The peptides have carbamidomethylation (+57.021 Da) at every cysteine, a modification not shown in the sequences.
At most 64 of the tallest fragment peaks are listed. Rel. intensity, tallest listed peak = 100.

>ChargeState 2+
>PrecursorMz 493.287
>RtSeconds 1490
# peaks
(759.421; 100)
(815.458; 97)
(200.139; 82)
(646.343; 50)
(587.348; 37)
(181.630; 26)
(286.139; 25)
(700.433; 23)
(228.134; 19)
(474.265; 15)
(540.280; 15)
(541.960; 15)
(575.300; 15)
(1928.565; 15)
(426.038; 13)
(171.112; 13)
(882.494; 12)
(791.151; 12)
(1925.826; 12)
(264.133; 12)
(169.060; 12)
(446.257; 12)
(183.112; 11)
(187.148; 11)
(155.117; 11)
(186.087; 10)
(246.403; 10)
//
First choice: AVDIINGGVK (0.90)
Bond coverage: 4 of 9; From protein: Carboxypeptidase S (CPS1, P27614); Organism: Saccharomyces cerevisiae; Measured neutral mass: 984.559 Da
Explained peaks: 474.27 [y5], 587.35 [y6], 700.43 [y7], 815.46 [y8], 171.11 [b2], 286.14 [b3]

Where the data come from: Taxon: Saccharomyces cerevisiae. Recorded for this sample: strain: BY4741; material: isolated vacuoles; genotype: wild type; time: stationary phase. The protease used was trypsin. Which instrument and fragmentation? Orbitrap Eclipse and HCD.